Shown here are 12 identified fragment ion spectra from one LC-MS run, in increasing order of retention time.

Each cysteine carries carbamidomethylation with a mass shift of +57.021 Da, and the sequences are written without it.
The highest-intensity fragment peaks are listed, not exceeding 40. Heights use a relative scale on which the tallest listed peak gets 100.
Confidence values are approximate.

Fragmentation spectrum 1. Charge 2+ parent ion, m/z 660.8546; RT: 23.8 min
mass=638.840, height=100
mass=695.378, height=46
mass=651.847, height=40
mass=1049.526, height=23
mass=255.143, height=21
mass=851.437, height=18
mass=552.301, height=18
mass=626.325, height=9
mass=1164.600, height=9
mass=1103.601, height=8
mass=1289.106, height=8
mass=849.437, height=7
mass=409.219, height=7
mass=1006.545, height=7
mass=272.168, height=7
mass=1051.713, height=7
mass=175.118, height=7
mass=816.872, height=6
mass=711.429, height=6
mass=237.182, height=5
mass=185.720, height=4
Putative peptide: (+42.01)-SAPTARPQPTPR
Match probability: 90%
Calculated mass: 1319.6946 Da | Precursor neutral mass: 1319.695 Da
Matched peaks:
y1: 175.118
y2: 272.168
y6: 695.378
b6: 626.325
b8: 851.437
b10: 1049.526
y2-NH3: 255.143
y9-NH3: 1006.545
y10-NH3: 1103.601
y10-NH3²⁺: 552.301
parent-H2O²⁺: 651.847

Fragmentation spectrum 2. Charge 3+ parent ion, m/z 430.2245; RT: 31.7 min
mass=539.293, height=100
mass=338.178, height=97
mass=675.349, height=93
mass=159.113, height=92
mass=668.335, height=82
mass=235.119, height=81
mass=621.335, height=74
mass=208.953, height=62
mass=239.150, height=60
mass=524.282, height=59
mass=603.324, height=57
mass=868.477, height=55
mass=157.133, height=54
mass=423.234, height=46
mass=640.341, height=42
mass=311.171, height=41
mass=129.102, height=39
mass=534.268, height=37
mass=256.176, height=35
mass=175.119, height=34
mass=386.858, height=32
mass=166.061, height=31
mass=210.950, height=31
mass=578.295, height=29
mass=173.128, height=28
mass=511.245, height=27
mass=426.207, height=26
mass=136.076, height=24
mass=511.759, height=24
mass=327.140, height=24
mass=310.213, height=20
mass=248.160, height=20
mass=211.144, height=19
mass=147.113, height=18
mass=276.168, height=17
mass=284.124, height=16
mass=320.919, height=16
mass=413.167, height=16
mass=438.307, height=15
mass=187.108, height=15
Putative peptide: VRPGEEPTFTR
Match probability: 98%
Calculated mass: 1287.6571 Da | Precursor neutral mass: 1287.652 Da
Matched peaks:
y1: 175.119
y2: 276.168
y3: 423.234
y4: 524.282
y5: 621.335
y5²⁺: 311.171
b2: 256.176
b5: 539.293
b6: 668.335
y5-H2O: 603.324
b2-NH3: 239.150
a6: 640.341
PGE internal: 284.124
PGEE internal: 413.167

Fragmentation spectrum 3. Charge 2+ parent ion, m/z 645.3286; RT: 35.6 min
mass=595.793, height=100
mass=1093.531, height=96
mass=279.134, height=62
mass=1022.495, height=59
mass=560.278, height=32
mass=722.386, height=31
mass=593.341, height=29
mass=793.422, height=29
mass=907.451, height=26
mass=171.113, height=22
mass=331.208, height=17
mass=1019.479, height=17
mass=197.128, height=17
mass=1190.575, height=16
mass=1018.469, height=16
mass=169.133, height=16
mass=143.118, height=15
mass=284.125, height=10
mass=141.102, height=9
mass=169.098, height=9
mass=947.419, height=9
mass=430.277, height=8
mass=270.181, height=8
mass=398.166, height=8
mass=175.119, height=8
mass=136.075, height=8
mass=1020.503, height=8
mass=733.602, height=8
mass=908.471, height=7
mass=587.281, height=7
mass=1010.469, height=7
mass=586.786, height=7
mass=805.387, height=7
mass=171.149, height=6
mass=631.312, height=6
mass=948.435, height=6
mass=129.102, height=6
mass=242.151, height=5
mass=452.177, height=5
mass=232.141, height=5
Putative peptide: VPADNAEYVGVR
Match probability: 99%
Calculated mass: 1288.6412 Da | Precursor neutral mass: 1288.643 Da
Matched peaks:
y1: 175.119
y3: 331.208
y4: 430.277
y5: 593.341
y6: 722.386
y7: 793.422
y8: 907.451
y9: 1022.495
y10: 1093.531
y11: 1190.575
y11²⁺: 595.793
b2: 197.128
y11-H2O²⁺: 586.786
y11-NH3²⁺: 587.281
a2: 169.133
PA-CO internal: 141.102
PA internal: 169.098
PAD internal: 284.125
PADN internal: 398.166
immonium Y: 136.075

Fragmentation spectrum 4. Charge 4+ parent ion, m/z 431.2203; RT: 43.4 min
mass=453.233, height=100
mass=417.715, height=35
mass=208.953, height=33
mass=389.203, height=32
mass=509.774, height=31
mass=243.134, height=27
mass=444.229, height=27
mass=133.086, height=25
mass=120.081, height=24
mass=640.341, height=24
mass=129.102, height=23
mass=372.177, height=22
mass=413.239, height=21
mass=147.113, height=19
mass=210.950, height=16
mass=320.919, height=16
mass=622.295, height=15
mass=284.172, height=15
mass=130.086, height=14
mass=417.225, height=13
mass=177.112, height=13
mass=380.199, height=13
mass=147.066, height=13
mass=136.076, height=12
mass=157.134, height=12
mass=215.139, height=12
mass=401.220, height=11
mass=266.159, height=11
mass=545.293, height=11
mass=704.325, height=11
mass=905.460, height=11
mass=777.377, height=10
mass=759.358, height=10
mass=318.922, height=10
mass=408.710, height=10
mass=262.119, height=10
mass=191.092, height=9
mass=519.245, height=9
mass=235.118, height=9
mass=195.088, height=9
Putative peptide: IEEFNALAGHEQVHK
Match probability: 99%
Calculated mass: 1720.8533 Da | Precursor neutral mass: 1720.852 Da
Matched peaks:
y1: 147.113
y2: 284.172
y5: 640.341
y6²⁺: 389.203
y7²⁺: 417.715
y8: 905.460
y8²⁺: 453.233
y9²⁺: 509.774
y10²⁺: 545.293
b2: 243.134
b3: 372.177
b4: 519.245
b6: 704.325
y1-H2O: 129.102
y1-NH3: 130.086
y2-H2O: 266.159
y6-H2O²⁺: 380.199
y7-H2O²⁺: 408.710
y8-H2O²⁺: 444.229
a2: 215.139
GH internal: 195.088
FN internal: 262.119
immonium F: 120.081

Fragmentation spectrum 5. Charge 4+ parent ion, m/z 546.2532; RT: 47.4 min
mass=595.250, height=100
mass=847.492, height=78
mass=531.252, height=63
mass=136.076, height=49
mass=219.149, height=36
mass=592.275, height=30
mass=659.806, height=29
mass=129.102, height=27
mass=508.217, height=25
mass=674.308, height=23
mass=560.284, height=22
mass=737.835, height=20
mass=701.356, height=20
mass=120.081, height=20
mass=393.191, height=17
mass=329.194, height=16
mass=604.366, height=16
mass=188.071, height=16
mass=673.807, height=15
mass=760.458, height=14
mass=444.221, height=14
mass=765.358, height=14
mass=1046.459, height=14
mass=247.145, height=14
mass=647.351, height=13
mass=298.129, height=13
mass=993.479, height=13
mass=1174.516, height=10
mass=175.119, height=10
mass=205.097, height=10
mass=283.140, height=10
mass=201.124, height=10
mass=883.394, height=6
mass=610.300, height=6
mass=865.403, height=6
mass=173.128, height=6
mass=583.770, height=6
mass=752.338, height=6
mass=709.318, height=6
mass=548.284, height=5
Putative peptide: DGKPLFHDESGYAGLSDM(+15.99)AR
Match probability: 90%
Calculated mass: 2180.9797 Da | Precursor neutral mass: 2180.984 Da
Matched peaks:
y1: 175.119
y3: 393.191
y4: 508.217
y5: 595.250
y5²⁺: 298.129
y7: 765.358
b11²⁺: 592.275
b12²⁺: 673.807
b13²⁺: 709.318
b14²⁺: 737.835
y3-CH4SO: 329.194
y4-CH4SO: 444.221
y5-CH4SO: 531.252
y7-CH4SO: 701.356
b3-H2O: 283.140
b5-H2O²⁺: 247.145
LS-CO internal: 173.128
LS internal: 201.124
PLFHD internal: 610.300
immonium F: 120.081
immonium Y: 136.076
b12²⁺ iso1: 674.308

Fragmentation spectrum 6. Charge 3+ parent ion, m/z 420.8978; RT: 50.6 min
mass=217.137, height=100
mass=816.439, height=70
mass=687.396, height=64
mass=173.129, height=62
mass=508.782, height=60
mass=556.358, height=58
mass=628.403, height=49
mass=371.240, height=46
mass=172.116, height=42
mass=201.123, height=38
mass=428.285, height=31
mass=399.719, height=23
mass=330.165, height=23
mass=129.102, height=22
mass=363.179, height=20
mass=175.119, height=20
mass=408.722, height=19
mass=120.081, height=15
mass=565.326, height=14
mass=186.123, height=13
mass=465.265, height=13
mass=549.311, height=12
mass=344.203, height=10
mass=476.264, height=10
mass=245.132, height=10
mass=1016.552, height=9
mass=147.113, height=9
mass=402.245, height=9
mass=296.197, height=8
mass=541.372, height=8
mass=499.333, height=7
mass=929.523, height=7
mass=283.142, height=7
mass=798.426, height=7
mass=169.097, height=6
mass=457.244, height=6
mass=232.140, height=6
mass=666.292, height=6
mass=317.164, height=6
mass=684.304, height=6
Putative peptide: MISLEMGKPVR
Match probability: 99%
Calculated mass: 1259.6730 Da | Precursor neutral mass: 1259.672 Da
Matched peaks:
y1: 175.119
y3: 371.240
y3²⁺: 186.123
y4: 499.333
y5: 556.358
y6: 687.396
y6²⁺: 344.203
y7: 816.439
y7²⁺: 408.722
y8: 929.523
y8²⁺: 465.265
y9: 1016.552
y9²⁺: 508.782
y10²⁺: 565.326
b2: 245.132
y7-H2O: 798.426
y7-H2O²⁺: 399.719
a2: 217.137
IS-CO internal: 173.129
IS internal: 201.123
MGK internal: 317.164
SLE internal: 330.165

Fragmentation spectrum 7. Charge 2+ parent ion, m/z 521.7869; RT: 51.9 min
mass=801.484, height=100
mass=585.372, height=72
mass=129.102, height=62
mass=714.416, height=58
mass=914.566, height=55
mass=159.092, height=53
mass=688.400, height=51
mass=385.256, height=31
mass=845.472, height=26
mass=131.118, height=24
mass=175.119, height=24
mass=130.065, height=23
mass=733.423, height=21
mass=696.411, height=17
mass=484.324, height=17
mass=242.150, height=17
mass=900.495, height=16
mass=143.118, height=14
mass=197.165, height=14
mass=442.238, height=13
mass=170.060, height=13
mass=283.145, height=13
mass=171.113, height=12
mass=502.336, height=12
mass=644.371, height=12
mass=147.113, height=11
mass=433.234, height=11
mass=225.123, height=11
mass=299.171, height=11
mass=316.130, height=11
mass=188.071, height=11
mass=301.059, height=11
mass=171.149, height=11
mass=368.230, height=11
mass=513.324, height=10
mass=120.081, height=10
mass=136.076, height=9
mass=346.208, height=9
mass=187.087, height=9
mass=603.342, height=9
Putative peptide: AAWETVPLR
Match probability: 98%
Calculated mass: 1041.5607 Da | Precursor neutral mass: 1041.559 Da
Matched peaks:
y1: 175.119
y3: 385.256
y4: 484.324
y5: 585.372
y6: 714.416
y7: 900.495
y3-NH3: 368.230
y6-H2O: 696.411
y7-NH3²⁺: 442.238
immonium W: 159.092

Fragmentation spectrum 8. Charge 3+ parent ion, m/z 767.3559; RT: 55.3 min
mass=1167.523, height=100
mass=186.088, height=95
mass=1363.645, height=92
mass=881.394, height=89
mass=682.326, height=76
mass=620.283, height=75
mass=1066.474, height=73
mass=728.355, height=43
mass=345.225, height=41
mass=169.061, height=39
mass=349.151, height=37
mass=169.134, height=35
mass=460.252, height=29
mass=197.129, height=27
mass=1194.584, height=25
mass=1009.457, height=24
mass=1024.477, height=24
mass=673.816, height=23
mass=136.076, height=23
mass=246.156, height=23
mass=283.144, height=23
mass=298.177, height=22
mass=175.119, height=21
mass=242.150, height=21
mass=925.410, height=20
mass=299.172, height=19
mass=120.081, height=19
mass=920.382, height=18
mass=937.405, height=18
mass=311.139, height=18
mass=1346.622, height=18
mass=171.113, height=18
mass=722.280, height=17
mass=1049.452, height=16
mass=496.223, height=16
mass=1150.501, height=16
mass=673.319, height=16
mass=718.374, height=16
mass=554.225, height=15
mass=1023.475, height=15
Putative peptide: GQYFENPTPVTGQNFCDVAR
Match probability: 90%
Calculated mass: 2299.0328 Da | Precursor neutral mass: 2299.046 Da
Matched peaks:
y1: 175.119
y2: 246.156
y3: 345.225
y4: 460.252
y5: 620.283
y7: 881.394
y8: 1009.457
y9: 1066.474
y10: 1167.523
y12: 1363.645
y12²⁺: 682.326
b2: 186.088
b3: 349.151
b4: 496.223
b8: 937.405
y9-NH3: 1049.452
y10-NH3: 1150.501
y12-NH3: 1346.622
y12-H2O²⁺: 673.319
y12-NH3²⁺: 673.816
b2-NH3: 169.061
b6-NH3: 722.280
b8-NH3: 920.382
PV-CO internal: 169.134
VA internal: 171.113
PV internal: 197.129
YF-CO internal: 283.144
TPV internal: 298.177
YF internal: 311.139
YFEN internal: 554.225
immonium F: 120.081
immonium Y: 136.076

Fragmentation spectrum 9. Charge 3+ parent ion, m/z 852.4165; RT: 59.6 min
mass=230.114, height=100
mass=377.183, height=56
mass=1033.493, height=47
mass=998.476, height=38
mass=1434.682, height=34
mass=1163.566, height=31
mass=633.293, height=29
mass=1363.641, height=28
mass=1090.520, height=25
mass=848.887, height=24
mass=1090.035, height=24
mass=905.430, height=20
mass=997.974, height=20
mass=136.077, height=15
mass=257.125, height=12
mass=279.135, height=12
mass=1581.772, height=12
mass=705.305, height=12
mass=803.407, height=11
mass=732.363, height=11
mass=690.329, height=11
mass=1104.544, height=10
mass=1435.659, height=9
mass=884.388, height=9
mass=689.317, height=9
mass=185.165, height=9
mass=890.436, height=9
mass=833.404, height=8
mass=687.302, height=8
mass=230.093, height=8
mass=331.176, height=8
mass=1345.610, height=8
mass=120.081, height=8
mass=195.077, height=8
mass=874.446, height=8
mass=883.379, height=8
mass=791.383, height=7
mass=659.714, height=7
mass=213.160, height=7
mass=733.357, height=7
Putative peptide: TQFIAGQIDFAGSDSAIKDEQADK
Match probability: 99%
Calculated mass: 2554.2187 Da | Precursor neutral mass: 2554.228 Da
Matched peaks:
y6: 705.305
y7: 833.404
y10: 1104.544
y13: 1363.641
y14: 1434.682
y15²⁺: 791.383
y16²⁺: 848.887
y17²⁺: 905.430
y19²⁺: 997.974
y20²⁺: 1033.493
y21²⁺: 1090.035
y22²⁺: 1163.566
b2: 230.114
b3: 377.183
y6-H2O: 687.302
y13-H2O: 1345.610
AGQ internal: 257.125
immonium F: 120.081
y19²⁺ iso1: 998.476

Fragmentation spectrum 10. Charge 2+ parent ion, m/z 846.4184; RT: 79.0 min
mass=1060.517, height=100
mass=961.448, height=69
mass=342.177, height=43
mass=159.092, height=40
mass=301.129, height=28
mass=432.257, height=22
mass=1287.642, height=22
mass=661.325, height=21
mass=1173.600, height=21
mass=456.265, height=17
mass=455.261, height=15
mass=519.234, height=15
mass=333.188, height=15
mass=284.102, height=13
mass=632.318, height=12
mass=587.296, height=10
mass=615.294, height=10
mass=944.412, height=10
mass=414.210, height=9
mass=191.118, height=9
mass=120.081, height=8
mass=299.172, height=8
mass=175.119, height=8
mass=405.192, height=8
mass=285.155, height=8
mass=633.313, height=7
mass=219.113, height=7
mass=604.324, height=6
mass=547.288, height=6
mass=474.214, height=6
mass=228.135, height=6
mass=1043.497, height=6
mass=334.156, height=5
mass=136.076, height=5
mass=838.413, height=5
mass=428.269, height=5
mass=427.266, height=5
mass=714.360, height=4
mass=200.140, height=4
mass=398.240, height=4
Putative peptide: AFWNIVNWNDVSAR
Match probability: 99%
Calculated mass: 1690.8216 Da | Precursor neutral mass: 1690.822 Da
Matched peaks:
y1: 175.119
y3: 333.188
y4: 432.257
y5: 547.288
y6: 661.325
y8: 961.448
y9: 1060.517
y10: 1173.600
y11: 1287.642
b2: 219.113
b3: 405.192
b4: 519.234
b5: 632.318
y9-NH3: 1043.497
b5-NH3: 615.294
b6-NH3: 714.360
a2: 191.118
a5: 604.324
NI-CO internal: 200.140
NI internal: 228.135
WN internal: 301.129
FW internal: 334.156
WNI internal: 414.210
immonium F: 120.081
immonium W: 159.092

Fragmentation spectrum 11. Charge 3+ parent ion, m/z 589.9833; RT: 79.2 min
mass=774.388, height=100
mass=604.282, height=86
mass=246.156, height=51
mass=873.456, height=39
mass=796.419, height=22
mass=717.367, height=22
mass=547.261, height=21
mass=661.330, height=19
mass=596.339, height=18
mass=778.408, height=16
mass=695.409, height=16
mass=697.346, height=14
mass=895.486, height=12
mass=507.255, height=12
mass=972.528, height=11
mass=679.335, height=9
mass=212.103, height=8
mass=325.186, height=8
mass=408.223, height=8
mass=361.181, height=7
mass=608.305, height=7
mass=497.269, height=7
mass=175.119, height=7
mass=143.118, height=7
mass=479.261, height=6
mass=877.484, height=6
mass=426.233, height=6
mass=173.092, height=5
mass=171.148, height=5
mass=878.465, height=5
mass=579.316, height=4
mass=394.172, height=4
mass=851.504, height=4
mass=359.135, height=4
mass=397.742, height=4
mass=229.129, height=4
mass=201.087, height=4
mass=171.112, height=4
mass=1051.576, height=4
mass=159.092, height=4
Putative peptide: EAPNLTAVVVGLGWDAR
Match probability: 99%
Calculated mass: 1766.9315 Da | Precursor neutral mass: 1766.928 Da
Matched peaks:
y1: 175.119
y2: 246.156
y3: 361.181
y4: 547.261
y5: 604.282
y6: 717.367
y7: 774.388
y8: 873.456
y9: 972.528
b2: 201.087
b7: 697.346
b8: 796.419
b9: 895.486
b11: 1051.576
y2-NH3: 229.129
b4-H2O: 394.172
b5-H2O: 507.255
b6-H2O: 608.305
b7-H2O: 679.335
b8-H2O: 778.408
b9-H2O: 877.484
b9-NH3: 878.465
a2: 173.092
AV-CO internal: 143.118
AV internal: 171.112
PN internal: 212.103
PNL internal: 325.186
GWD internal: 359.135
PNLT internal: 426.233
PNLTA internal: 497.269
PNLTAV internal: 596.339
immonium W: 159.092

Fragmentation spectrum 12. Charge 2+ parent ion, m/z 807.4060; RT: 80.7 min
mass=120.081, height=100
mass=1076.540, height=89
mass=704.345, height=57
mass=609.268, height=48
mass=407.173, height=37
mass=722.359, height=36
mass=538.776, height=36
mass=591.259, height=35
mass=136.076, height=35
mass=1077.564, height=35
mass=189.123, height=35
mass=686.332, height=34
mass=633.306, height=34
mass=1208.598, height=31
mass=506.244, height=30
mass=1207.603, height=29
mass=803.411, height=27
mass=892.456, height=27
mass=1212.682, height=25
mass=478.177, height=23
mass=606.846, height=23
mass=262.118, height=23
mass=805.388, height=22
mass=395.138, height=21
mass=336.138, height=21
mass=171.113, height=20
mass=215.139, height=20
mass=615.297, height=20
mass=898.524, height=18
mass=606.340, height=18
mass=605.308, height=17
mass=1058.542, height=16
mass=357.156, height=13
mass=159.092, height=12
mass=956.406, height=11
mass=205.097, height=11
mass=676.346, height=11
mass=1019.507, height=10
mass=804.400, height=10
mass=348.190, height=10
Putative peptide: ITCSFLPTVGMFAVA
Match probability: 95%
Calculated mass: 1612.7993 Da | Precursor neutral mass: 1612.797 Da
Matched peaks:
y2: 189.123
y9: 892.456
b2: 215.139
b5: 609.268
b6: 722.359
b9: 1019.507
b10: 1076.540
b11: 1207.603
y2-H2O: 171.113
b3-H2O: 357.156
b5-H2O: 591.259
b6-H2O: 704.345
b10-H2O: 1058.542
GMF internal: 336.138
SFL internal: 348.190
CSF internal: 395.138
GMFA internal: 407.173
PTVGMF internal: 633.306
immonium F: 120.081
b11 iso1: 1208.598

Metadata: The protein sample was treated with trypsin for digestion. Instrument: Q Exactive; fragmentation: HCD.